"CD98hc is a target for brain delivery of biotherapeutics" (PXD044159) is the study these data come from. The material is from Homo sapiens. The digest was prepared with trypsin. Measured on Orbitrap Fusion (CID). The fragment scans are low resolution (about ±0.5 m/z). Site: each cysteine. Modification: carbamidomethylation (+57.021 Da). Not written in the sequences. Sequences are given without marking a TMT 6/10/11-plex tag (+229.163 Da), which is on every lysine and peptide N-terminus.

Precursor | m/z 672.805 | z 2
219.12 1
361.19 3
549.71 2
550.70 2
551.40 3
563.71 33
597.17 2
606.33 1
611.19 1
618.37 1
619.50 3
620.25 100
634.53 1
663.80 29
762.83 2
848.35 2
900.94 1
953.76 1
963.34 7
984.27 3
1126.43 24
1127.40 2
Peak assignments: 219.12 (y2), 361.19 (b1), 663.80 (precursor-H2O^2), 848.35 (b5), 963.34 (b6), 984.27 (y8), 1126.43 (b7), 1127.40 (b7 M+1)
Leading candidate: MPCTEDYLS (confidence 99%)
Modified residues: only the fixed ones | Calculated mass: 1343.5940 Da | Backbone bonds with an ion: 4 of 8 | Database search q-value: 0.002 | Source protein: Albumin (ALB, P02769) | Position in protein: 469-477 | Organism: Bos taurus | Neutral mass: 1343.595 Da | Order not shown by the fragments: P2-E5, L8-S9